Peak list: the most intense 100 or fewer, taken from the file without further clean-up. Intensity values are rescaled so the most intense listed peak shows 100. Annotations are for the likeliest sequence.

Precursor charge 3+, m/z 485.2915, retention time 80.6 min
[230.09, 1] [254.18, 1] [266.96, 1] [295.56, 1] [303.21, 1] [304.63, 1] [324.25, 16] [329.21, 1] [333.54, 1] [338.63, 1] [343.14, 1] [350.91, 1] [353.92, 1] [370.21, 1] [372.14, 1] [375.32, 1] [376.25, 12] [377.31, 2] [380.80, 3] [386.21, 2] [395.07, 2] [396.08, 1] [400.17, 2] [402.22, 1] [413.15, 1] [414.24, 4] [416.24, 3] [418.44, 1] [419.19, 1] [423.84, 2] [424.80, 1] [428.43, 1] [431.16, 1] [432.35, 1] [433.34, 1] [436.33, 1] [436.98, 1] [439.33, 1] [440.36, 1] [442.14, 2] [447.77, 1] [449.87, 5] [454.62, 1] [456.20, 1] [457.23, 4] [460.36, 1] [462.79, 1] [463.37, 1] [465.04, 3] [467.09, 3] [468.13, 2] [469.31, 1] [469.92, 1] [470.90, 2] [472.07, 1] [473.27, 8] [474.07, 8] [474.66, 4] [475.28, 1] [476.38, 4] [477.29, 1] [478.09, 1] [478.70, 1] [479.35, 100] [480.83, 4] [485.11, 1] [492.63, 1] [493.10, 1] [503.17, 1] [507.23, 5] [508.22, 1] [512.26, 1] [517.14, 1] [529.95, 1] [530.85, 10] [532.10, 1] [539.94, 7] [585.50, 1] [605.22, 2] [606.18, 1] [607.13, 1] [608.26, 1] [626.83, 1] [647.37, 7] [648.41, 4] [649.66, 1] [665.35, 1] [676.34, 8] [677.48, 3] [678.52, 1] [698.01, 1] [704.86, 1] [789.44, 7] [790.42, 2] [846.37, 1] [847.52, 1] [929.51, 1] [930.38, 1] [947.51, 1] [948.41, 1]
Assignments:
m/z 324.25: y4-18^2
m/z 376.25: y1
m/z 377.31: y1+i
m/z 380.80: y5-18^2
m/z 386.21: b5-18^2
m/z 416.24: y6-18^2
m/z 473.27: b2-17
m/z 479.35: p-18^3
m/z 507.23: y2
m/z 508.22: y2+i
m/z 530.85: b8-18^2 or y8-17^2
m/z 605.22: b3
m/z 606.18: b3+i
m/z 647.37: y4-18
m/z 648.41: y4-18+i
m/z 676.34: b4
m/z 677.48: b4+i
m/z 789.44: b5
m/z 790.42: b5+i
Best candidate: (tmt)-FIDALGTMK(tmt)
Probability correct: 0.99
Modifications: a TMT 6/10/11-plex tag on the N-terminus and a TMT 6/10/11-plex tag on K9
Chemical formula: C61[13C]8H114N12[15N]2O17S
Calculated monoisotopic mass: 1452.8416 Da
Precursor error: +7.6 ppm
Share of listed intensity explained: 66%
Cleavages seen: 5 of 8
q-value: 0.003
Source protein: Ribose-5-phosphate isomerase A (rpiA, P0A7Z2)
Location: 35-43
Protein's organism: Escherichia coli
Cleavage: one end was not made by the enzyme
Residues whose order the peaks leave open: F1-D3, G6-T7

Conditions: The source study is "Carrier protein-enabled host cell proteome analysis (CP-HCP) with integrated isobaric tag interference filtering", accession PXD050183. Species sampled: Escherichia coli. Sample conditions: strain: DH5-alpha; material: cell lysate digest; medium: LB broth. Digestion was done with trypsin. The measurements used Orbitrap Fusion as the mass spectrometer and CID for fragmentation. Fragment m/z values are accurate only to about 0.5.